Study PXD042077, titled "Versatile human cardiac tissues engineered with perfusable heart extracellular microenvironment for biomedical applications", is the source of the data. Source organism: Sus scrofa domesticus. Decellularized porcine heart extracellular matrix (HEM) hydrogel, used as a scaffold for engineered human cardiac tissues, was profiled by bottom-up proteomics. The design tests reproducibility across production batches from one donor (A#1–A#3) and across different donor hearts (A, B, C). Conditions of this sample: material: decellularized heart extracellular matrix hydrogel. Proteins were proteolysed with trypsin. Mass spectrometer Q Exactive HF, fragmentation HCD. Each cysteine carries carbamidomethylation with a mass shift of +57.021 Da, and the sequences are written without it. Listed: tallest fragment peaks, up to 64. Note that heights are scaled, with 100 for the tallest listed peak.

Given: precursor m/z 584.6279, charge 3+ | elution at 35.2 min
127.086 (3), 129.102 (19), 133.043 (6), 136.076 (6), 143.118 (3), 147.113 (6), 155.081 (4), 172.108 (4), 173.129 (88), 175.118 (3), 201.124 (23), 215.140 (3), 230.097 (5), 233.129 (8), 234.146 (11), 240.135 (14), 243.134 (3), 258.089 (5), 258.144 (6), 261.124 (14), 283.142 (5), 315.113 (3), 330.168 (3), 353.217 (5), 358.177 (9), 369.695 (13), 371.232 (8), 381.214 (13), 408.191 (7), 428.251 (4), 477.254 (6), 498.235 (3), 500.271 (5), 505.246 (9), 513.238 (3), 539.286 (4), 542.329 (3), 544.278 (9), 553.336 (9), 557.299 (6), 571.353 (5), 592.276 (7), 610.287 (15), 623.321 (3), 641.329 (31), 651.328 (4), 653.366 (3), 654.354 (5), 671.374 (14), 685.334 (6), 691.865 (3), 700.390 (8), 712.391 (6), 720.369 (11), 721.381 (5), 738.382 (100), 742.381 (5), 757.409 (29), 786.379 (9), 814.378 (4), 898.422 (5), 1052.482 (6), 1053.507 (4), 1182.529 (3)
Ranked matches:
* SLEKLEGPCPPYFSK	99%
Formula: C80H122N18O24S; Theoretical neutral mass: 1750.8600 Da; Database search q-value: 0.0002
Fragment assignments:
127.09 → int. GP-CO
129.10 → y1-H2O
133.04 → imm. C(cam)
136.08 → imm. Y
147.11 → y1
155.08 → int. GP
173.13 → a2
201.12 → b2
215.14 → int. LE-CO
230.10 → int. PC-CO
233.13 → int. PY-CO
234.15 → y2
240.14 → int. EK-H2O
243.13 → int. LE
258.09 → int. PC
258.14 → int. EK
261.12 → int. PY
315.11 → int. GPC
330.17 → b3
353.22 → int. LEK-H2O
358.18 → int. PPY
369.70 → y6++
371.23 → int. LEK
381.21 → y3
408.19 → int. PYF
428.25 → int. KLEG
498.24 → y8++
500.27 → int. EKLE
505.25 → int. PPYF
544.28 → y4
553.34 → b5-H2O
571.35 → b5
592.28 → int. PPYFS
623.32 → y5-H2O
641.33 → y5
700.39 → b6
720.37 → y6-H2O
738.38 → y6
757.41 → b7
898.42 → y7
1052.48 → y9